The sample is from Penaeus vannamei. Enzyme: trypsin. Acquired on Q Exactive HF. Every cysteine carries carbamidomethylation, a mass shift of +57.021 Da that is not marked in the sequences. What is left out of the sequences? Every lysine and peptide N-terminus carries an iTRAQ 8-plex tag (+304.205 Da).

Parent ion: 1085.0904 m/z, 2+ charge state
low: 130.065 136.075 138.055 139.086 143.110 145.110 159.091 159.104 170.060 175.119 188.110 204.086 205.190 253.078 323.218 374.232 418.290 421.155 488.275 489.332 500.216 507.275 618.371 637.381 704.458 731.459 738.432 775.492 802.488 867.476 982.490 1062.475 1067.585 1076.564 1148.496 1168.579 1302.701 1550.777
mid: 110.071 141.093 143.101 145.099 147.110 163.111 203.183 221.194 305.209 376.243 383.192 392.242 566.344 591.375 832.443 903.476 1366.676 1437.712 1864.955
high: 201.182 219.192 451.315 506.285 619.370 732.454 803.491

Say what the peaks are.
ion	m/z
y1	451.315
y2	566.344
y3	637.381
y4	738.432
y5	867.476
y6	982.490
y7	1168.579
y9	1366.676
y10	1437.712
y11	1550.777
y12 2+	832.443
b1	392.242
b2	506.285
b3	619.370
b4	732.454
b5	803.491
b9	1302.701
b2-H2O	488.275
a3	591.375
a4	704.458
a5	775.492
prec-NH3 2+	1076.564
internal PTWD	500.216
imm W	159.091

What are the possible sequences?
#1 SNILAPTWDETADK | near certain, 99%

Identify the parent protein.
Putative 4-coumarate--CoA ligase 1 (C7M84_008621, A0A423T944), residues 19 to 32.

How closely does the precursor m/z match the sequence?
The m/z should be 1085.0860 in theory, so the error is +4.0 ppm.

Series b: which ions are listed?
b1, b2, b3, b4, b5 and b9.